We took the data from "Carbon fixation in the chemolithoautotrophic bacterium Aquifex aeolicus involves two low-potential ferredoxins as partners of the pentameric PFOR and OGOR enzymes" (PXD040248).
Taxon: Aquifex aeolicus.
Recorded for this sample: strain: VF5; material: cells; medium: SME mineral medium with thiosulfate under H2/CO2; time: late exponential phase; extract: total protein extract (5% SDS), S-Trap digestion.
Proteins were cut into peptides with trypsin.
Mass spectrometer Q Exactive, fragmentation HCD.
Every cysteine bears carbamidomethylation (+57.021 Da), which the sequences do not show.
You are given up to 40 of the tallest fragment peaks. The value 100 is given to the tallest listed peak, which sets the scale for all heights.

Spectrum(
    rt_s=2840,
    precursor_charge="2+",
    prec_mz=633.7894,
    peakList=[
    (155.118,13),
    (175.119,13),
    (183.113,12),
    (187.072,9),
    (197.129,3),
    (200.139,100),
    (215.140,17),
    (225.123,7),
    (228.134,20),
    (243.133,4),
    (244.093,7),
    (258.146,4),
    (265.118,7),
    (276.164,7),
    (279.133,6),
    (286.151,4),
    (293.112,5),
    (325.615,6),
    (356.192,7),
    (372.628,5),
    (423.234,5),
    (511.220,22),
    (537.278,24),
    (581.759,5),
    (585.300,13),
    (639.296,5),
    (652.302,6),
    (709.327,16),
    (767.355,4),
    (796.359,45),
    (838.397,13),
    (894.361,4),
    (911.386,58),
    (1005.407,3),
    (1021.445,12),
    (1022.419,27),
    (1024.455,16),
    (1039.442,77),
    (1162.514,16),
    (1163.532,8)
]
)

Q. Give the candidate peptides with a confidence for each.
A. NIQDSGDNFTR
Est. probability: 0.99

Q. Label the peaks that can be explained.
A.
175.119 → y1
200.139 → a2
228.134 → b2
244.093 → int. QD
276.164 → y2
356.192 → b3
423.234 → y3
511.220 → y9-H2O^2
537.278 → y4
652.302 → y5
709.327 → y6
796.359 → y7
894.361 → y8-NH3
911.386 → y8
1022.419 → y9-NH3
1039.442 → y9
Apparently also in the isolation window: ELGEAQEEAYK/2 at m/z 633.80, with b2 243.133, y5 639.296, y6 767.355, y7 838.397, y9 1024.455